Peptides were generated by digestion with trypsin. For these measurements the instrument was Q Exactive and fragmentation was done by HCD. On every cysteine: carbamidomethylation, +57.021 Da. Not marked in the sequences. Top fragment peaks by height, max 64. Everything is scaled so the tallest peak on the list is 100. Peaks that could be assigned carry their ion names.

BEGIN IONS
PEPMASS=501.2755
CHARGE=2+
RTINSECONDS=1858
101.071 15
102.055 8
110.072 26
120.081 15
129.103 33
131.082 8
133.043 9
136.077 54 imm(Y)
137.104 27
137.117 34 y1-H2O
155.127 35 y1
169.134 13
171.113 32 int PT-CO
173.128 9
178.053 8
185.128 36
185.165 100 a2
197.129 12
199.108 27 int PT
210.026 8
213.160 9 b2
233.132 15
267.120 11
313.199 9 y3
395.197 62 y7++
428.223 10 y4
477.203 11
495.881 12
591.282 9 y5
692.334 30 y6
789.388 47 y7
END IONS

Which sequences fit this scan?
VLPTYDASK(+8) (99%)

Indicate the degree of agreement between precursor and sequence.
Expected m/z 501.2733; deviation +4.4 ppm.